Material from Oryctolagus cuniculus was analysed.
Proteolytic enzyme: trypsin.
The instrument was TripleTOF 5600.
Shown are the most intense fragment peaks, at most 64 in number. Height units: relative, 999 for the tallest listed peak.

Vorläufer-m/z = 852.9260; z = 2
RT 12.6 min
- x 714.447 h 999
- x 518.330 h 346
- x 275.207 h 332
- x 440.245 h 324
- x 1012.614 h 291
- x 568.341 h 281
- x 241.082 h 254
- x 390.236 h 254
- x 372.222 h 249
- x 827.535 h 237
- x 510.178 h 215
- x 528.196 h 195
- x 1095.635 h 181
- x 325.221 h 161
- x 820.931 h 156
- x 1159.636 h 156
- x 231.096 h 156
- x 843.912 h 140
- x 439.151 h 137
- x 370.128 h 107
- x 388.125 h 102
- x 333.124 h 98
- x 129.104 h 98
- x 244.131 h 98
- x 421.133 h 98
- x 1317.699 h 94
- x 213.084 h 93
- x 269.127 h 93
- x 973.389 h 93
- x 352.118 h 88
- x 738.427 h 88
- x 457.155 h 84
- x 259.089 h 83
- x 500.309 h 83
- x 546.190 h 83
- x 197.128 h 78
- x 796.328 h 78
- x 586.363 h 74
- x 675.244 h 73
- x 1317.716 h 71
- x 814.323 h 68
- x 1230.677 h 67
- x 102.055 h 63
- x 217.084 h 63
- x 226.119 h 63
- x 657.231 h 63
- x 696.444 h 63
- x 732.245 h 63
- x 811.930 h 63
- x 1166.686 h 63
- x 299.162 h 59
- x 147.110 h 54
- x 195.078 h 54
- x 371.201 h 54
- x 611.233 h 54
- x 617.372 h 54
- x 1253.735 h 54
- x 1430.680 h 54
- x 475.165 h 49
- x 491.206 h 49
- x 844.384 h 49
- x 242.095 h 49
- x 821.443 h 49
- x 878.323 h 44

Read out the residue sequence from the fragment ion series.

In neutral form, the 2+ precursor at m/z 852.9260 has a mass of 1703.837 Da.

In the y series, reading runs from the C-terminus and begins at water plus a proton (19.018):
y1 147.110: +128.092 = K
y2 275.207: +128.097 = K
y3 390.236: +115.029 = D
y4 518.330: +128.094 = K
y6 714.447: +196.117 = possibly P + V (order not shown)
y7 827.535: +113.088 = L/I
y9 1012.614: +185.079 = possibly A + N, or G + Q (order not shown)
y10 1159.636: +147.022 = M(+15.99)
y11 1230.677: +71.041 = A
y12 1317.716: +87.039 = S
Beyond the last y ion, up to the whole peptide (MH+): 387.13 = residues not identified by this step

b fragments, read from the N-terminus, starting with one proton (1.007):
b2 259.089: +258.082 = tentatively E + E
b4 475.165: +216.076 = possibly D + T, or E + S (order not shown)
b(n) 878.323: +403.158 = residues not identified by this step

Given the precursor mass, the b ion at 259.089 and the y ion at 1317.716 break bonds that are 129.05 apart: E

Combined: (258.082 Da)ESAM(ox)(185.079 Da)L(196.117 Da)KDKK. These steps give only the mass of each gap. Each L may be isoleucine.

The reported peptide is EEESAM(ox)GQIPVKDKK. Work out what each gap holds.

258.082 = EE (calculated 258.085)
185.079 = GQ (calculated 185.080)
196.117 = PV (calculated 196.121)
Whole peptide: calculated 1703.840 Da, measured 1703.837.

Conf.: secure
Peak labels:
  102.06 a1
  147.11 y1
  197.13 int. PV
  231.10 a2
  241.08 b2-H2O
  244.13 int. KD
  259.09 b2
  275.21 y2
  325.22 int. PVK
  333.12 int. M(ox)GQ
  370.13 b3-H2O
  372.22 y3-H2O
  390.24 y3
  457.16 b4-H2O
  475.17 b4
  518.33 y4
  528.20 b5-H2O
  568.34 int. PVKDK
  696.44 y6-H2O
  714.45 y6
  732.25 b7-H2O
  814.32 b8-CH4SO
  820.93 p-CH4SO^2
  827.54 y7
  843.91 p-H2O^2
  878.32 b8
  973.39 b9-H2O
  1012.61 y9
  1159.64 y10
  1166.69 y11-CH4SO
  1230.68 y11
  1317.72 y12